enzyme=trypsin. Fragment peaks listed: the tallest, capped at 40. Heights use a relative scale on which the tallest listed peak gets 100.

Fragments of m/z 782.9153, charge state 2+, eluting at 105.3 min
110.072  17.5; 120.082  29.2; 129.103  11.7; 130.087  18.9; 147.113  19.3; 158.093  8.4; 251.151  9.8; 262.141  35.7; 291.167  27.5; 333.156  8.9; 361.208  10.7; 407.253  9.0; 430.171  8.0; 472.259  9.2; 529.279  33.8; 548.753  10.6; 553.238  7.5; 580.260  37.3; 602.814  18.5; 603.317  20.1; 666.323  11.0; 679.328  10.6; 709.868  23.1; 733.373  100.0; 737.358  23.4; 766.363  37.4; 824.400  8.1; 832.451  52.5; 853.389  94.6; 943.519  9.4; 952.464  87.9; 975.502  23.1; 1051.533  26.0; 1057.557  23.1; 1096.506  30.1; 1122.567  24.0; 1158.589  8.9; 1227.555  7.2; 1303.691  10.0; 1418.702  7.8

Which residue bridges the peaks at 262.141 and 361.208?
The gap is 99.067, which matches valine (V), residue mass 99.068.

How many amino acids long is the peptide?
A total of 13 residues.

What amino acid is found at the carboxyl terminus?
That is lysine (K).

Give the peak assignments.
| m/z | ion |
|---|---|
| 110.072 | imm H |
| 120.082 | imm F |
| 129.103 | y1-H2O |
| 130.087 | y1-NH3 |
| 147.113 | y1 |
| 251.151 | b2 |
| 262.141 | y2 |
| 361.208 | y3 |
| 407.253 | b3 |
| 472.259 | b8++ |
| 529.279 | b9++ |
| 602.814 | b10++ |
| 603.317 | b10++ 13C |
| 709.868 | b12++ |
| 733.373 | b6 |
| 832.451 | y7 |
| 943.519 | b8 |
| 1057.557 | b9 |
| 1158.589 | y10 |
| 1303.691 | b11 |
| 1418.702 | b12 |

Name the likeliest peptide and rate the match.
HLRPNDPLNFVDK - 99%
Further peaks fit a co-eluting peptide: ATHENIASSQGMAVVSSVSSDGSK/3 at m/z 783.71, with y3 291.167, b5 553.238, y6 580.260, b6 666.323, y7 679.328, b7 737.358, y8 766.363, y9 853.389, y10 952.464, y11 1051.533, b11 1096.506, y12 1122.567